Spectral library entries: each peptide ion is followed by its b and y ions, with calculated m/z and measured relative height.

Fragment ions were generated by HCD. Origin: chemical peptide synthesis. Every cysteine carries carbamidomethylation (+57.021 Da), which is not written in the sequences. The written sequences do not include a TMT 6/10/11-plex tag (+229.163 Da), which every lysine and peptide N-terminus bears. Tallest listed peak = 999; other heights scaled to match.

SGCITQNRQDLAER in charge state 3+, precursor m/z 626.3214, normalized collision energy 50
175.12 999 y1
304.16 100 y2
317.20 160 b1
374.22 270 b2
375.20 110 y3
444.24 20 y7^2
488.28 480 y4
534.25 879 b3
565.29 20 y9^2
573.80 20 b8^2
603.31 120 y5
637.83 10 b9^2
647.34 180 b4
695.34 160 b10^2
731.37 100 y6
748.39 90 b5
751.88 10 b11^2
876.44 40 b6
990.49 30 b7
1129.57 10 y9

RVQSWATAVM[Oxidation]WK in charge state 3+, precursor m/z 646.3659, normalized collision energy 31
193.64 10 b1^2
281.68 20 y2^2
307.20 20 b3^2
350.72 50 b4^2
355.20 170 y3^2
376.28 480 y1
386.27 20 b1
404.73 60 y4^2
440.25 20 y5^2
443.76 140 b5^2
479.28 280 b6^2
490.78 20 y6^2
529.80 509 b7^2
562.36 799 y2
565.32 999 b8^2
613.40 20 b3
614.85 759 b9^2
688.37 310 b10^2
700.43 10 b4
709.39 430 y3
781.41 30 b11^2
808.46 150 y4
879.50 80 y5
886.51 40 b5
957.55 130 b6
980.54 60 y6
1051.58 30 y7
1058.59 100 b7
1129.63 240 b8
1228.70 110 b9
1375.74 30 b10

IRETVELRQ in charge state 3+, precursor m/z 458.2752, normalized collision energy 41
147.08 240 y1
250.18 190 b2^2
303.18 100 y2
314.70 80 b3^2
343.25 260 b1
365.23 170 b4^2
414.76 170 b5^2
416.26 639 y3
479.28 999 b6^2
535.82 130 b7^2
545.30 709 y4
644.37 310 y5
729.45 60 b4
745.42 210 y6
874.46 180 y7
957.56 180 b6

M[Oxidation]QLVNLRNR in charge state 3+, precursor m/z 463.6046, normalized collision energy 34
175.12 791 y1
279.68 250 y4^2
289.16 270 y2
336.70 146 y5^2
377.21 146 b1
386.23 146 y6^2
445.26 104 y3
505.26 999 b2
506.80 916 y8^2
550.83 125 b7^2
607.85 104 b8^2
618.35 583 b3
672.39 187 y5
717.42 83 b4
771.46 83 y6

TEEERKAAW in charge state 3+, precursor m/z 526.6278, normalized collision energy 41
205.10 340 y1
276.13 140 y2
331.22 230 b1
430.77 250 y5^2
437.73 190 b5^2
460.26 729 b2
495.29 829 y6^2
559.81 300 y7^2
589.30 999 b3
624.33 160 y8^2
687.39 40 b8^2
704.43 230 y4
718.35 380 b4
874.45 230 b5

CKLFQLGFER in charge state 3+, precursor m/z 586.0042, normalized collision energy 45
175.12 999 y1
226.12 70 y3^2
304.16 60 y2
374.23 230 b2^2
390.20 280 b1
430.78 360 b3^2
451.23 40 y3
504.31 440 b4^2
508.25 210 y4
568.34 529 b5^2
621.34 170 y5
624.88 90 b6^2
653.39 120 b7^2
683.91 40 y9^2
747.46 50 b2
749.39 100 y6
860.54 50 b3
896.46 180 y7
1007.61 30 b4
1009.55 120 y8

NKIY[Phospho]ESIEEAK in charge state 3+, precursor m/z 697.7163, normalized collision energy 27
344.21 130 b1
351.24 440 b2^2
376.28 539 y1
407.78 470 b3^2
447.31 699 y2
529.30 400 b4^2
576.36 699 y3
593.82 929 b5^2
637.33 460 b6^2
693.88 909 b7^2
705.40 839 y4
758.40 999 b8^2
818.48 170 y5
822.92 549 b9^2
858.44 220 b10^2
874.47 80 y10^2
905.51 160 y6
1034.56 70 y7
1277.59 30 y8

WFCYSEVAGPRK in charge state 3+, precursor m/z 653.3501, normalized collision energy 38
315.22 80 y3^2
343.73 130 y4^2
376.28 490 y1
379.25 150 y5^2
416.25 649 b1
428.78 999 y6^2
493.30 50 y7^2
536.82 120 y8^2
563.32 330 b2
618.35 210 y9^2
629.43 40 y3
686.45 140 y4
698.37 340 y10^2
723.35 340 b3
757.49 130 y5
771.90 819 y11^2
791.89 30 b11^2
886.41 200 b4
973.44 160 b5
985.60 40 y7
1072.63 100 y8
1102.49 360 b6
1201.55 80 b7
1235.69 90 y9
1272.59 60 b8
1329.61 20 b9
1395.73 70 y10
1542.79 50 y11

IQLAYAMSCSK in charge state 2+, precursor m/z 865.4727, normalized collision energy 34
343.25 949 b1
376.28 320 y1
463.31 250 y2
471.31 999 b2
584.40 619 b3
623.34 210 y3
655.43 779 b4
710.37 490 y4
818.50 480 b5
841.41 460 y5
889.53 410 b6
912.45 539 y6
1020.57 160 b7
1075.51 430 y7
1107.61 80 b8
1146.55 410 y8
1259.63 190 y9
1267.64 30 b9
1354.67 20 b10
1387.69 270 y10

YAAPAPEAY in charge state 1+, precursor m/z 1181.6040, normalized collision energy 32
182.08 20 y1
253.12 20 y2
382.16 10 y3
393.23 310 b1
464.27 719 b2
479.21 320 y4
535.31 999 b3
550.25 30 y5
632.36 120 b4
647.30 90 y6
703.40 330 b5
718.34 20 y7
929.49 50 b7
1000.53 30 b8